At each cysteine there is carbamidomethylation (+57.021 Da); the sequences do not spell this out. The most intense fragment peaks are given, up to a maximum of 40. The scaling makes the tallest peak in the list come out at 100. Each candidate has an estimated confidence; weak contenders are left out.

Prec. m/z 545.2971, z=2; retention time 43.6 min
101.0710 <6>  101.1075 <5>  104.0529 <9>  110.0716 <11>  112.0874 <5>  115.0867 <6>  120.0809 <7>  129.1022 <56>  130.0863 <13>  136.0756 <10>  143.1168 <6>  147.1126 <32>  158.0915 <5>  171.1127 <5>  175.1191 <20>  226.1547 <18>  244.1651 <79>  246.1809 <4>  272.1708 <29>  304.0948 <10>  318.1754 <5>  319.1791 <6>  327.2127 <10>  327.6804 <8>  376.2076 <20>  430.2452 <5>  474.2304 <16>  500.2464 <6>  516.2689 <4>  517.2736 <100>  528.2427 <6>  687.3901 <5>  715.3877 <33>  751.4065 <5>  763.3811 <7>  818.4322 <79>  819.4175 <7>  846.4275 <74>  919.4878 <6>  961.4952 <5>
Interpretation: AVRPYAGMPK
Conf.: 0.99
PTMs: none
Elemental formula: C49H80N14O12S
Theoretical neutral mass: 1088.5801 Da
Precursor error: -0.4 ppm
Bonds covered: 5 of 9
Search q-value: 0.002
Residues whose order the peaks leave open: A1-V2, P4-G7
Identified fragments: {"y2": 244.1651, "a8": 818.4322, "b8": 846.4275, "y1-H2O": 129.1022, "b7": 715.3877, "y1": 147.1126, "y2-H2O": 226.1547, "y1-NH3": 130.0863, "b3": 327.2127, "Y immonium": 136.0756, "M immonium": 104.0529, "y7": 763.3811, "a2": 143.1168, "y8": 919.4878, "K immonium": 101.1075, "b2": 171.1127, "R-NH3 immonium": 112.0874, "a7": 687.3901}

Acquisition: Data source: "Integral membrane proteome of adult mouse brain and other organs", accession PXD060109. Biological source: Mus musculus. Recorded for this sample: genotype: wild type; material: intestine; extract: integral membrane fraction (carbonate-extracted); time: adult. enzyme=trypsin.